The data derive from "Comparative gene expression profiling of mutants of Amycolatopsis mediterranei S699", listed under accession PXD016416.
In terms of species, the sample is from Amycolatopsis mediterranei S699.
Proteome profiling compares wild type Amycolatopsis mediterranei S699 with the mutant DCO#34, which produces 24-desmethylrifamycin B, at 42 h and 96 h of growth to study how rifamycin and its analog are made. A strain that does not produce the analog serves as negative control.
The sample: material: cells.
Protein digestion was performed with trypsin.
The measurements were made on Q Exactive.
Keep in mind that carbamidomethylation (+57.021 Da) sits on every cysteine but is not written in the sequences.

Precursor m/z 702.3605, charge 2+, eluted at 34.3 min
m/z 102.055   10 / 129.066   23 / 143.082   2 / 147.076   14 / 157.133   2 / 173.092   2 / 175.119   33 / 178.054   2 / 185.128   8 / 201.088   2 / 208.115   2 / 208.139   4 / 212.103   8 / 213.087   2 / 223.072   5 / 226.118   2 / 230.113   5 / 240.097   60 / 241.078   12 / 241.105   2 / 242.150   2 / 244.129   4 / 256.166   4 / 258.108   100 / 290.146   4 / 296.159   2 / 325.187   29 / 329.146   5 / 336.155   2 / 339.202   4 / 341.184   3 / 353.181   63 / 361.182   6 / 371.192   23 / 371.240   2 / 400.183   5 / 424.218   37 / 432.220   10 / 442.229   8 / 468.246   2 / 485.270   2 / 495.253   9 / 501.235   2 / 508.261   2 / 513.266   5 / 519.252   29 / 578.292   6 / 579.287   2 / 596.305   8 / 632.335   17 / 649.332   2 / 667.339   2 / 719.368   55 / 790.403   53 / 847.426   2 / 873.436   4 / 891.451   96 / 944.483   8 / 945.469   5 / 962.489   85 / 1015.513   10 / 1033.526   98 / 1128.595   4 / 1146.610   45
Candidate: EQIAATASISAADR (confidence 99%)
Formula: C57H98N18O23; Calculated mass: 1402.7052 Da; Precursor mass error: +0.9 ppm; Share of listed intensity explained: 88%; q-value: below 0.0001; Organism: Amycolatopsis mediterranei; Measured neutral mass: 1402.706 Da
Ion assignments: y1 = 175.12, y2 = 290.15, y3 = 361.18, y4 = 432.22, y5 = 519.25, y6 = 632.34, y7 = 719.37, y8 = 790.40, y9 = 891.45, y10 = 962.49, y11 = 1033.53, y12 = 1146.61, b2 = 258.11, b3 = 371.19, b4 = 442.23, b5 = 513.27, y9-H2O = 873.44, y10-H2O = 944.48, y10-NH3 = 945.47, y11-H2O = 1015.51, y11-H2O++ = 508.26, y12-H2O = 1128.60, b2-H2O = 240.10, b2-NH3 = 241.08, b3-H2O = 353.18, b4-H2O = 424.22, b5-H2O = 495.25, b6-H2O = 596.31, b7-H2O = 667.34, a1 = 102.06, a2 = 230.11, a5 = 485.27, int. AA = 143.08, int. IA-CO = 157.13, int. AT = 173.09, int. IA = 185.13, int. AAT-H2O = 226.12, int. QI = 242.15, int. AAT = 244.13, int. IAA = 256.17